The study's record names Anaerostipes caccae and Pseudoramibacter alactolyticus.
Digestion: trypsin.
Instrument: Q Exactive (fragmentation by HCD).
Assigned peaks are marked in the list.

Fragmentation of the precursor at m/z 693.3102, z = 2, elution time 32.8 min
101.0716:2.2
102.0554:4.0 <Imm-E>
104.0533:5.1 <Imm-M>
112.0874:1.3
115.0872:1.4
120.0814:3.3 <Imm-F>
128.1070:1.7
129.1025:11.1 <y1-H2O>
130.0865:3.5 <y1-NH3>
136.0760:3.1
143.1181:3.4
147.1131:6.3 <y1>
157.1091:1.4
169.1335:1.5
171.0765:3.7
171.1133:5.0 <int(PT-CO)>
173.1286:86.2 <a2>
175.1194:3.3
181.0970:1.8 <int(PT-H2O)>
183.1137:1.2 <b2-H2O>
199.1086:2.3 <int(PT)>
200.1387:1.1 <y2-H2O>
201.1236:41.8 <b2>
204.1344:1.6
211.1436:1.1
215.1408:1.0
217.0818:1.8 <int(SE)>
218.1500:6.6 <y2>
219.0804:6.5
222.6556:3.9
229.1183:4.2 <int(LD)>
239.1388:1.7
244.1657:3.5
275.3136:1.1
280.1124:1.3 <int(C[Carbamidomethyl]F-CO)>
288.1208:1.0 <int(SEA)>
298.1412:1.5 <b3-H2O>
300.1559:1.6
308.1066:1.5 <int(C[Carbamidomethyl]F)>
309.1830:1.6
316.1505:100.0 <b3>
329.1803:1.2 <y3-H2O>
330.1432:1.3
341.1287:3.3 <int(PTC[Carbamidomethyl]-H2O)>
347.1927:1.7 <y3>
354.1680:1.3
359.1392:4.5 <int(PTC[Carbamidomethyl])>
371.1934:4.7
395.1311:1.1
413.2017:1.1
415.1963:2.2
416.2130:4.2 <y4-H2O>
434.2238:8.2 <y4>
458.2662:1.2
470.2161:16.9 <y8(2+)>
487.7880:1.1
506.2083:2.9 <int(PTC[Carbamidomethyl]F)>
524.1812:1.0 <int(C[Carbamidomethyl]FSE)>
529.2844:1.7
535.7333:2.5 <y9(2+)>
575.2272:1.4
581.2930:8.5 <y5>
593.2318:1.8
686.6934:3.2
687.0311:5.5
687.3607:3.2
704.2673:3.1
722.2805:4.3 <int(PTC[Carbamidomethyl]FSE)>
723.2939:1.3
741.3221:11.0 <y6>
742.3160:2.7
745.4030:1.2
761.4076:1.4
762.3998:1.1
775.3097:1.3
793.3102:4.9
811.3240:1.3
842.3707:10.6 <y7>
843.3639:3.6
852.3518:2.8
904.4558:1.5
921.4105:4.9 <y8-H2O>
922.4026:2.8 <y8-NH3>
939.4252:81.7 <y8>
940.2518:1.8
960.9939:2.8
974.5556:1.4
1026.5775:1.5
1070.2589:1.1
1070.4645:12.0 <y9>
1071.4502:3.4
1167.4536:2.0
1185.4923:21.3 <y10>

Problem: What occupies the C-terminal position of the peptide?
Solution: That is lysine (K).

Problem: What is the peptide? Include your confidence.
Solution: SLDMPTC[Carbamidomethyl]FSEAK (prob. 0.99)

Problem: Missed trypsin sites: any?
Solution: None.